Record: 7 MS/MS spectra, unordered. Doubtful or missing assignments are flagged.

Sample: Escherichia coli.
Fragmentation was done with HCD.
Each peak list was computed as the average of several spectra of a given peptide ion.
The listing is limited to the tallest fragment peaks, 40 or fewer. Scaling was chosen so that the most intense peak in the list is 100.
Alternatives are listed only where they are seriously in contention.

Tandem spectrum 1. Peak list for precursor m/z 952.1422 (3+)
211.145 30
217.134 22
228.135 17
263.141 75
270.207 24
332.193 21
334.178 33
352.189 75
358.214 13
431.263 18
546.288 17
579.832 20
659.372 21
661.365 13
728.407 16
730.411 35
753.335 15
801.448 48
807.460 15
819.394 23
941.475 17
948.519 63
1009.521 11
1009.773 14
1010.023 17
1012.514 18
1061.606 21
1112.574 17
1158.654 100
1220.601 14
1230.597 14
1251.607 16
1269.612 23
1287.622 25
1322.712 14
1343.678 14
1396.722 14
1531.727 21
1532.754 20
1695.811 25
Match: LN(deam)N(deam)AFMLHASTSPFYPLFAALDVNAK
Estimated confidence: 90%
PTMs: deamidation on N2 and deamidation on N3; Cleavages seen: 10 of 25; From protein: Constitutive ornithine decarboxylase (speC, P21169); Protein's organism: Escherichia coli
What each peak is:
* 332.193 = y3
* 358.214 = PLF internal
* 431.263 = y4
* 546.288 = y5
* 579.832 = y11++
* 659.372 = y6
* 661.365 = y12++
* 730.411 = y7
* 801.448 = y8
* 948.519 = y9
* 1061.606 = y10
* 1158.654 = y11

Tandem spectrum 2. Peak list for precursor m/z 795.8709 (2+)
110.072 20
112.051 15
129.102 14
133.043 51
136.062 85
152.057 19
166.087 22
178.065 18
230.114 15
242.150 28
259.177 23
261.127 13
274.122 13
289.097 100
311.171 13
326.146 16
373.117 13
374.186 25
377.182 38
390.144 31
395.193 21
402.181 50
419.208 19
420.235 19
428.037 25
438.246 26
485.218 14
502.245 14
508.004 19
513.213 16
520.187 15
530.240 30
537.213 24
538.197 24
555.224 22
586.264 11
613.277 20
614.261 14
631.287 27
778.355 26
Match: MGSTGIGN(deam)GIAIPH(ph)GK
Estimated confidence: 60%
What each peak is:
* 110.072 = H immonium
* 129.102 = y1-H2O
* 586.264 = b7-H2O
* 614.261 = y5-NH3
* 631.287 = y5

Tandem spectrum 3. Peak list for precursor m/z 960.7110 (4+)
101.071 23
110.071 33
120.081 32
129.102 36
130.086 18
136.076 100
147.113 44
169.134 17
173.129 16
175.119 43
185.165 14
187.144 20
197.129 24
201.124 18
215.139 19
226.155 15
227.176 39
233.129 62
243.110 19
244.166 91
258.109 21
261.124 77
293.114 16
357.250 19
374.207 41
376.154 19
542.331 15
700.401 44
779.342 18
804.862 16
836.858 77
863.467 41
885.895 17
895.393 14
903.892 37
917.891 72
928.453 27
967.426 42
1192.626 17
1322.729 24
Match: M(ox)LDLHTEQHGYSENYVPYLVNQDTLYGTGQLPK
Estimated confidence: 90%
PTMs: oxidation on M1; Cleavages seen: 12 of 32; From protein: Serine--tRNA ligase (serS, P0A8L1); Protein's organism: Escherichia coli
What each peak is:
* 101.071 = Q immonium
* 110.071 = H immonium
* 129.102 = y1-H2O
* 130.086 = y1-NH3
* 136.076 = Y immonium
* 147.113 = y1
* 187.144 = TL-CO internal
* 197.129 = b2-CH4SO
* 215.139 = TL internal
* 226.155 = y2-H2O
* 243.110 = NQ internal
* 244.166 = y2
* 258.109 = EQ internal
* 261.124 = b2
* 357.250 = y3
* 374.207 = PYL internal
* 376.154 = b3
* 542.331 = y5
* 700.401 = y7
* 779.342 = b13++
* 863.467 = y8
* 917.891 = b15++
* 967.426 = b16++
* 1192.626 = y11

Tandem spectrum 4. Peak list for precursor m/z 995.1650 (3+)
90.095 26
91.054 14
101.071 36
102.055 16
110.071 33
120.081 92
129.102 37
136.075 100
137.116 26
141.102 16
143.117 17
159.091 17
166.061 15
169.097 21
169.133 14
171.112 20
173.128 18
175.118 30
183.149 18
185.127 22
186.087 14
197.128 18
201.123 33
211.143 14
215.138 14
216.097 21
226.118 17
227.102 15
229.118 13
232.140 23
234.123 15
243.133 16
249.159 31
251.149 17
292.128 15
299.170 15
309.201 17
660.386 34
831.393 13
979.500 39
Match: LYQGLEAFC(cam)PLRADIAAN(deam)GFDILC(cam)VR
Estimated confidence: 60%
What each peak is:
* 101.071 = Q immonium
* 102.055 = E immonium
* 120.081 = F immonium
* 136.075 = Y immonium
* 175.118 = y1
* 249.159 = a2
* 299.170 = QGL internal
* 660.386 = y5
* 979.500 = y8

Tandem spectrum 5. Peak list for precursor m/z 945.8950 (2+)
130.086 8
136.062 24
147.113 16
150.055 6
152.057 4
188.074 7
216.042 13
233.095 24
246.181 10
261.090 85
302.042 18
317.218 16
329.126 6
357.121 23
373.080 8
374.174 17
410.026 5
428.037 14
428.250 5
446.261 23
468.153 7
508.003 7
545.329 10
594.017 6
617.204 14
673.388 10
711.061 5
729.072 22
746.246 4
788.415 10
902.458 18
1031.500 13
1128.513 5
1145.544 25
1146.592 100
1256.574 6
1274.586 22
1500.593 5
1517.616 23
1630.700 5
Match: MEIY(ph)ENENDQVEAVK
Estimated confidence: 99%
PTMs: phosphorylation on Y4; Cleavages seen: 13 of 14; From protein: Ancillary SecYEG translocon subunit (yfgM, P76576); Protein's organism: Escherichia coli
What each peak is:
* 130.086 = y1-NH3
* 147.113 = y1
* 216.042 = Y(ph) immonium
* 233.095 = a2
* 246.181 = y2
* 261.090 = b2
* 317.218 = y3
* 329.126 = IY(ph)-CO internal
* 357.121 = IY(ph) internal
* 373.080 = Y(ph)E internal
* 374.174 = b3
* 428.250 = y4-H2O
* 446.261 = y4
* 545.329 = y5
* 617.204 = b4
* 673.388 = y6
* 746.246 = b5
* 788.415 = y7
* 902.458 = y8
* 1031.500 = y9
* 1128.513 = y10-NH3
* 1145.544 = y10
* 1256.574 = y11-H2O
* 1274.586 = y11
* 1500.593 = y12-NH3
* 1517.616 = y12
* 1630.700 = y13

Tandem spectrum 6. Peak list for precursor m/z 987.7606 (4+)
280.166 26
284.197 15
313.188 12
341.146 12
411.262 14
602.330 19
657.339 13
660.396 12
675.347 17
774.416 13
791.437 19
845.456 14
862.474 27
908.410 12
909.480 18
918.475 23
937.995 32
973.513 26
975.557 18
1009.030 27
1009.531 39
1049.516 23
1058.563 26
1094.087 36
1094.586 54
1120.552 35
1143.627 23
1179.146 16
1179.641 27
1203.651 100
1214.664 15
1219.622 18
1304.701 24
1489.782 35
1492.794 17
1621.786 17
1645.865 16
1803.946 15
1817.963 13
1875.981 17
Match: LVAPAGDFFMAVADDTPVTLISAGVGQTPMLAMLDTLAK
Estimated confidence: 90%
PTMs: none; Cleavages seen: 15 of 38; From protein: Flavohemoprotein (hmp, P24232); Protein's organism: Escherichia coli
What each peak is:
* 284.197 = b3
* 341.146 = PAGD internal
* 411.262 = PVTL internal
* 602.330 = y11++
* 657.339 = PMLAML internal
* 660.396 = y6
* 774.416 = y7-NH3
* 791.437 = y7
* 862.474 = y8
* 918.475 = b9
* 975.557 = y9
* 1049.516 = b10
* 1120.552 = b11
* 1203.651 = y11
* 1214.664 = y24++
* 1219.622 = b12
* 1304.701 = y12
* 1489.782 = y14
* 1645.865 = y16
* 1803.946 = y18

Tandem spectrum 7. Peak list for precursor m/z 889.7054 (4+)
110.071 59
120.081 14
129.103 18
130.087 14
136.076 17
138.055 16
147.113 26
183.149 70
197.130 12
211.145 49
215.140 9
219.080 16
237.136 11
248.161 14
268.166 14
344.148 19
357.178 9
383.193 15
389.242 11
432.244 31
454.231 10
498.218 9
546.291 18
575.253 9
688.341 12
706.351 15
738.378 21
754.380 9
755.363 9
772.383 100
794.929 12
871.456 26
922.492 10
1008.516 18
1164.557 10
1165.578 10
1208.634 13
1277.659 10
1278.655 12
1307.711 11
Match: LPLGN(deam)ATQVQHLSDLLN(deam)MSDVVSLHVPENPSTK
Estimated confidence: 90%
PTMs: deamidation on N5 and deamidation on N17; Cleavages seen: 12 of 32; From protein: D-3-phosphoglycerate dehydrogenase (serA, P0A9T0); Protein's organism: Escherichia coli
What each peak is:
* 110.071 = H immonium
* 129.103 = y1-H2O
* 130.087 = y1-NH3
* 147.113 = y1
* 183.149 = a2
* 197.130 = VP internal
* 211.145 = b2
* 219.080 = MS internal
* 237.136 = HV internal
* 248.161 = y2
* 268.166 = PLG internal
* 357.178 = LGN(deam)A internal
* 383.193 = PLGN(deam) internal
* 432.244 = y4
* 454.231 = PLGN(deam)A internal
* 546.291 = y5
* 738.378 = b14++
* 754.380 = y7-H2O
* 755.363 = y7-NH3
* 772.383 = y7
* 794.929 = b15++
* 871.456 = y8
* 1008.516 = y9
* 1165.578 = b22-H2O++
* 1208.634 = y11
* 1307.711 = y12